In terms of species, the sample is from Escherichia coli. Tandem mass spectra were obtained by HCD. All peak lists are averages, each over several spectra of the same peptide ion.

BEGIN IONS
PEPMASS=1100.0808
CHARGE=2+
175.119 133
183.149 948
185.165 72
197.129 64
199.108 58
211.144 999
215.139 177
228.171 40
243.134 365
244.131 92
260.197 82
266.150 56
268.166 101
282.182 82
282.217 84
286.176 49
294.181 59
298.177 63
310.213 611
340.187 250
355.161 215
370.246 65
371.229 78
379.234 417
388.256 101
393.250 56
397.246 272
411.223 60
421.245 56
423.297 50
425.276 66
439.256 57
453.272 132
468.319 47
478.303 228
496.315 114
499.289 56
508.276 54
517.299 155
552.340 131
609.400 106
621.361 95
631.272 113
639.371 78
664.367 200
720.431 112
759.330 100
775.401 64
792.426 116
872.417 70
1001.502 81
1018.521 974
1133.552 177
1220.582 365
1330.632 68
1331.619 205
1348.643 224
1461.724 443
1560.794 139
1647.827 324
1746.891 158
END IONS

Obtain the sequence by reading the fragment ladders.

The precursor ion at m/z 1100.0808 carries charge 2+, so its neutral mass is 2198.147 Da.

Stepping through the y ions from the C-terminus, beginning from water plus a proton (19.018):
y2 260.197: +241.179 = a gap (could be K + L/I, in either order)
y3 388.256: +128.059 = Q
y4 517.299: +129.043 = E
y5 664.367: +147.068 = F
y6 792.426: +128.059 = Q
y8 1018.521: +226.095 = a gap (could be E + P, in either order)
y9 1133.552: +115.031 = D
y10 1220.582: +87.030 = S
y11 1348.643: +128.061 = Q
y12 1461.724: +113.081 = L/I
y13 1560.794: +99.070 = V
y14 1647.827: +87.033 = S
y15 1746.891: +99.064 = V
Step from the final y ion to the whole peptide (MH+): 452.26 = residues left unassigned

b ions, from the N-terminus, starting at a proton (1.007):
b2 243.134: +242.127 = a gap (could be E + L/I, or K + N, in either order)
b3 340.187: +97.053 = P
b4 453.272: +113.085 = L/I
b5 552.340: +99.068 = V
b6 639.371: +87.031 = S

Sequence with mass gaps: [gap 242.127]PLVSVLQSD[gap 226.095]QFEQ[gap 241.179]. Mass does not tell L from I, so L stands for either.

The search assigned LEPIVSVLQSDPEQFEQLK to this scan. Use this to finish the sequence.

242.127 Da is LE, whose residues add up to 242.127.
226.095 Da is PE, whose residues add up to 226.095.
241.179 Da is LK, whose residues add up to 241.179.
Its calculated mass is 2198.147 Da, and the precursor gives 2198.147.

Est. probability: 99%
Assigned peaks: y2 = 260.197, y3 = 388.256, y4 = 517.299, y5 = 664.367, y6 = 792.426, y8 = 1018.521, y9 = 1133.552, y10 = 1220.582, y11 = 1348.643, y12 = 1461.724, y13 = 1560.794, y14 = 1647.827, y15 = 1746.891, b2 = 243.134, b3 = 340.187, b4 = 453.272, b5 = 552.340, b6 = 639.371, y3-H2O = 370.246, y3-NH3 = 371.229, y4-H2O = 499.289, y6-NH3 = 775.401, y8-NH3 = 1001.502, y11-H2O = 1330.632, y11-NH3 = 1331.619, b6-H2O = 621.361, b7-H2O = 720.431, a2 = 215.139, a4 = 425.276, internal PI-CO = 183.149, internal PI = 211.144, internal VSV-H2O = 268.166, internal VSV = 286.176, internal PIV = 310.213, internal PEQ = 355.161, internal PIVS = 397.246, internal EPIV = 439.256, internal PIVSV = 496.315, internal PIVSVL = 609.400, internal PEQFE = 631.272, internal PEQFEQ = 759.330